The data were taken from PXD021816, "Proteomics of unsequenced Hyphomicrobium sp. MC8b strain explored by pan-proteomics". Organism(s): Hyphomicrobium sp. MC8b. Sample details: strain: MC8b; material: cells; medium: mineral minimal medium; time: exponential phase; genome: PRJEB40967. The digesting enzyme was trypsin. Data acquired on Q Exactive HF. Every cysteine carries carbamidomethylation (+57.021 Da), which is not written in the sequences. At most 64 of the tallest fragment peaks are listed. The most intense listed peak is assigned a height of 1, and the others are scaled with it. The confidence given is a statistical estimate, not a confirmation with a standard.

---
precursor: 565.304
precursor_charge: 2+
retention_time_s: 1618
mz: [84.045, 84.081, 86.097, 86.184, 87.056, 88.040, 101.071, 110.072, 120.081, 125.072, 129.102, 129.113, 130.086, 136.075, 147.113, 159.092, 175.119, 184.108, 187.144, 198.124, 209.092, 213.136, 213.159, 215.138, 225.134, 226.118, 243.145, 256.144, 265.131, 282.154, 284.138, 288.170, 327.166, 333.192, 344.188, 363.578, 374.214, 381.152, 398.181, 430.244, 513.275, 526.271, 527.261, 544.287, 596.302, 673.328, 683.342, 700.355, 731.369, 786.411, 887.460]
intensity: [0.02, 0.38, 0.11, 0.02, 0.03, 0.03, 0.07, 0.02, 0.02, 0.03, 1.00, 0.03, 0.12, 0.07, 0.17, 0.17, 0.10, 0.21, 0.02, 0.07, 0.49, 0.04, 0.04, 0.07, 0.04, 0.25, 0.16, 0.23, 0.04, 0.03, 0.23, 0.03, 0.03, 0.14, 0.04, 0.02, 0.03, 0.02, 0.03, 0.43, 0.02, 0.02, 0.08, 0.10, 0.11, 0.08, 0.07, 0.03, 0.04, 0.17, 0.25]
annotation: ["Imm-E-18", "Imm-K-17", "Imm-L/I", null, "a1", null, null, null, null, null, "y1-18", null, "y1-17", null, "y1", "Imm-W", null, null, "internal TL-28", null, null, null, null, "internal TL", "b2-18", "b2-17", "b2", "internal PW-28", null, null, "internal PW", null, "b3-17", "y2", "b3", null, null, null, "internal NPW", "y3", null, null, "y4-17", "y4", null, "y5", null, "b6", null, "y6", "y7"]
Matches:
1. NKTLENPWK	99%
Mods: none
Intensity explained: 72%
Bond coverage: 7 of 8
Order not fixed by the main ion series: N1-K2